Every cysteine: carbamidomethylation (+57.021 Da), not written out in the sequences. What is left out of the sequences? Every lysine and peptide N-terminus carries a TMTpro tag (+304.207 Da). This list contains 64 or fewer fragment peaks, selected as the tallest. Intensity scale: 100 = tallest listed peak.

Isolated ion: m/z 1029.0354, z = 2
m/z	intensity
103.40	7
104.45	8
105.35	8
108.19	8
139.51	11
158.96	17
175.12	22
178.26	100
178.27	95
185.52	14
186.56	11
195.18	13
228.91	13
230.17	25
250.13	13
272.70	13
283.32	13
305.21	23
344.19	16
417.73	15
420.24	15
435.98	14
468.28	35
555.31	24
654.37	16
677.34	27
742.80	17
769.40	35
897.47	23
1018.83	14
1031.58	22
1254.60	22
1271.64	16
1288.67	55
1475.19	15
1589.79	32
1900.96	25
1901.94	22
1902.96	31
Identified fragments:
  175.12 y1
  305.21 cleaved tag
  344.19 y3-NH3
  468.28 b1
  555.31 b2
  654.37 b3
  769.40 b4
  897.47 b5
  1031.58 y9
  1254.60 b8
  1271.64 y11-NH3
  1288.67 y11
  1589.79 y14
Possible sequences:
1) YSVDQENNVMVLVSR (prob. 99%)
Calculated monoisotopic mass: 2056.0584 Da
Intensity explained: 38%
Bond coverage: 8 of 14
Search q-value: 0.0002
Taxon: Mus musculus
Observed mass: 2056.056 Da
Order not fixed by the main ion series: V9-S14

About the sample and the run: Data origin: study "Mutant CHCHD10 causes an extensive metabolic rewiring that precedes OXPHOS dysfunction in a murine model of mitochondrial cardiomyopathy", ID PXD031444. The sample was obtained from Mus musculus. Conditions of this sample: material: heart. Protease used: trypsin. The instrument in this experiment was Orbitrap Fusion Lumos; ions were fragmented by HCD.